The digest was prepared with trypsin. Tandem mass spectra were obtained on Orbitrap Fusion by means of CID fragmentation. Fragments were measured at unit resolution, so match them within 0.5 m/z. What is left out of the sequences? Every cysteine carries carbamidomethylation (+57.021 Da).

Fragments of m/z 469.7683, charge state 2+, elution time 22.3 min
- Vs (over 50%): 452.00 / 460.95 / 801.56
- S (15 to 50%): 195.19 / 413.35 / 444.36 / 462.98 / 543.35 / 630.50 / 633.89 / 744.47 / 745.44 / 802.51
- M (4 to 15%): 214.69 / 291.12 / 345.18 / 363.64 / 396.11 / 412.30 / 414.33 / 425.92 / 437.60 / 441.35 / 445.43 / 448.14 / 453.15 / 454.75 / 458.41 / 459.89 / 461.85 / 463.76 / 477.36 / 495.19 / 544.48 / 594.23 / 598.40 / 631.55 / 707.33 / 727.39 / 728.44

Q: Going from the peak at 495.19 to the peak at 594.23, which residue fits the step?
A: Gap 99.04: valine (V), residue mass 99.07.

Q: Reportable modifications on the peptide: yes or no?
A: Nope.

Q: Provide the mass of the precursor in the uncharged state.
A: The expression (m/z − 1.00728) × 2 evaluates to 937.522 Da.

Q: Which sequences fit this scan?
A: HGNSVVLGR (prob. 0.99)

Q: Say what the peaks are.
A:
| m/z | ion |
|---|---|
| 460.95 | p-H2O++ |
| 801.56 | y8+ |
| 744.47 | y7+ |
| 195.19 | b2+ |
| 630.50 | y6+ |
| 802.51 | y8+ M+1 |
| 444.36 | y4+ |
| 543.35 | y5+ |
| 745.44 | y7+ M+1 |
| 345.18 | y3+ |
| 291.12 | b3-H2O+ |
| 594.23 | b6+ |
| 544.48 | y5+ M+1 |
| 396.11 | b4+ |
| 631.55 | y6+ M+1 |
| 727.39 | y7-NH3+ |
| 495.19 | b5+ |
| 477.36 | b5-H2O+ |
| 445.43 | y4+ M+1 |
| 707.33 | b7+ |

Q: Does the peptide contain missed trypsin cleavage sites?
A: No missed sites.

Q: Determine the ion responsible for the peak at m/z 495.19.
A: Ion: b5+. m/z: 495.19. Corresponds to the first 5 residues (HGNSV), charge 1+.

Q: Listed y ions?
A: y3, y4, y5, y6, y7 and y8.

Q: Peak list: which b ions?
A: b2, b4, b5, b6 and b7.